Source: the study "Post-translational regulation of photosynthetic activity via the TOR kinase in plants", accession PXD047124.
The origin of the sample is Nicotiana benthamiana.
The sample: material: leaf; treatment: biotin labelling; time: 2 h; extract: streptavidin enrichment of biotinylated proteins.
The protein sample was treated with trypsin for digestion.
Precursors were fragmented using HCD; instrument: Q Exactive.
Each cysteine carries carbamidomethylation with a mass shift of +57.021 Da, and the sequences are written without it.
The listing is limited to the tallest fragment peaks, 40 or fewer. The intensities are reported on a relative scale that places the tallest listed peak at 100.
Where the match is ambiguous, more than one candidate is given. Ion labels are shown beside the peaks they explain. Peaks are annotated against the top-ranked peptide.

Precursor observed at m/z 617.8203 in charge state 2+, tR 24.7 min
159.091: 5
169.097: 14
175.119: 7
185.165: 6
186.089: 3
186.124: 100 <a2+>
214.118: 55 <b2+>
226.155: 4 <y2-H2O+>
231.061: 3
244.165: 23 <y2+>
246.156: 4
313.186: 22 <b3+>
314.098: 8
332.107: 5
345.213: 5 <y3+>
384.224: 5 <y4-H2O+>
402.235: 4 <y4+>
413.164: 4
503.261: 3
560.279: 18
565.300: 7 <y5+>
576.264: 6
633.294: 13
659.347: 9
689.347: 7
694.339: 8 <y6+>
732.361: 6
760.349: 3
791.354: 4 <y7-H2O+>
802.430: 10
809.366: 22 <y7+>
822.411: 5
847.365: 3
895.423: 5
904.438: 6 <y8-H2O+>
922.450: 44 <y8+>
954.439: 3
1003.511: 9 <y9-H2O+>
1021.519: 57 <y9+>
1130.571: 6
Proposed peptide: NVVLDEYGTPK (firm)
Chemical formula: C55H87N13O19 | Calculated monoisotopic mass: 1233.6241 Da | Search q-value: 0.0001